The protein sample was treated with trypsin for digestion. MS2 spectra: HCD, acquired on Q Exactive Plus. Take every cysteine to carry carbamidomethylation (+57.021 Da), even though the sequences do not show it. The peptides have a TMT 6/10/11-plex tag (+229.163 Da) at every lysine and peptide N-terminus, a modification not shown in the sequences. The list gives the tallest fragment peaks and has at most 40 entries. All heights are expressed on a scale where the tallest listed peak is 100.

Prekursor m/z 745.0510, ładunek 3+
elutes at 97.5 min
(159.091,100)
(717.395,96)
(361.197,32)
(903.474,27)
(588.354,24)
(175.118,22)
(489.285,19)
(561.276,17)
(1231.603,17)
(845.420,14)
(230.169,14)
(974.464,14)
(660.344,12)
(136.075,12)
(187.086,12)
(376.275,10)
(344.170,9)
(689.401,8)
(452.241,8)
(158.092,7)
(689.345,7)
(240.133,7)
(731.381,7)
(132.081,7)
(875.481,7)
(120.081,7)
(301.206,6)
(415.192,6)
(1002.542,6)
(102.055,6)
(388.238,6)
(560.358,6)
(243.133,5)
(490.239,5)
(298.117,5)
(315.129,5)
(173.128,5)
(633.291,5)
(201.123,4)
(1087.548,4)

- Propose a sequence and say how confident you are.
  ASTVEWVGSLENAVAEWR (prob. 0.99)

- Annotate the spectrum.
  175.118,y1 +R
361.197,y2 +W
490.239,y3 +E
561.276,y4 +A
660.344,y5 +V
731.381,y6 +A
845.420,y7 +N
974.464,y8 +E
1087.548,y9 +L
1231.603,y11 +GS
301.206,b1 +A
388.238,b2 +S
489.285,b3 +T
588.354,b4 +V
717.395,b5 +E
903.474,b6 +W
1002.542,b7 +V
158.092,y1-NH3
344.170,y2-NH3
560.358,a4
689.401,a5
875.481,a6
173.128,internal TV-CO
201.123,internal TV
243.133,internal LE
315.129,internal ENA
102.055,imm(E)
159.091,imm(W)
230.169,cleaved tag

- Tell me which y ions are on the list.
  y1, y2, y3, y4, y5, y6, y7, y8, y9 and y11.

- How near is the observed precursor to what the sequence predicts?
  The calculated value is m/z 745.0532, and the resulting error is -3.0 ppm.

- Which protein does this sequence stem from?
  Kinesin-like protein KIF14 (Kif14, L0N7N1), residues 1489 to 1506.

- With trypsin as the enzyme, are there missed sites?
  No missed cleavages.